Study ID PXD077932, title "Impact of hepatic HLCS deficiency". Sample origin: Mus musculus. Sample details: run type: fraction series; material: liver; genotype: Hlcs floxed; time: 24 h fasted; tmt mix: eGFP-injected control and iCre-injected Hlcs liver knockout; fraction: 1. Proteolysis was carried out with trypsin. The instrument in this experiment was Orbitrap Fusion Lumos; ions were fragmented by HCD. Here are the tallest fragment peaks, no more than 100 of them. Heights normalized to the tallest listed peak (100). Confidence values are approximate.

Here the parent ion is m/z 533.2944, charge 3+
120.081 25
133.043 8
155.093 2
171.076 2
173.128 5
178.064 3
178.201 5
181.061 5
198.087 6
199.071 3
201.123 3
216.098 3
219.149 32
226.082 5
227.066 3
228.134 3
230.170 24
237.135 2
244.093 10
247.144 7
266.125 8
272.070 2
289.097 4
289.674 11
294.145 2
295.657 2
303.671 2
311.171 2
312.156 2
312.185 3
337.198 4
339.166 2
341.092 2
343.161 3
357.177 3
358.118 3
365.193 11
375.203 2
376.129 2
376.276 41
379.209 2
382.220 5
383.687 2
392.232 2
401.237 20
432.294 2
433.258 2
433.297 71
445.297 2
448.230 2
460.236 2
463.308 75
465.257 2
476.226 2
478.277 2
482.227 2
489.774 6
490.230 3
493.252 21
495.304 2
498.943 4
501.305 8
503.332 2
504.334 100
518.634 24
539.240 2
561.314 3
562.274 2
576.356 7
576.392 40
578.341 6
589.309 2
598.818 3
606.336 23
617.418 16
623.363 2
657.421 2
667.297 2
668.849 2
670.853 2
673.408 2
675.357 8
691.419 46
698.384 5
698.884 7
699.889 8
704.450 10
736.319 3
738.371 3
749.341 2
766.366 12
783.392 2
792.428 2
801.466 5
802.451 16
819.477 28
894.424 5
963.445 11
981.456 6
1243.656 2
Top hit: GAVHQLC[+57.0215]QSLAGK[+229.1629]
P(correct): 99%
Competing matches: nothing close
Modified residues: carbamidomethylation on C7 and a TMT 6/10/11-plex tag on K13; Monoisotopic mass: 1596.8609 Da; Bond coverage: 10 of 12; Species: Mus musculus
Peak assignments:
133.04  imm C(cam)
228.13  b3
230.17  whole tag
303.67  b6(2+)
337.20  a4
358.12  int C[+57.0215]QS-18
365.19  b4
376.13  int C[+57.0215]QS
376.28  y1
379.21  int HQL
383.69  b7(2+)
433.30  y2
465.26  a5
476.23  b5-17
478.28  int VHQL
482.23  b9-18(2+)
493.25  b5
504.33  y3
539.24  int HQLC[+57.0215]
578.34  a6
589.31  b6-17
606.34  b6
617.42  y4
704.45  y5
738.37  a7
749.34  b7-17
766.37  b7
894.42  b8
963.45  b9-18
981.46  b9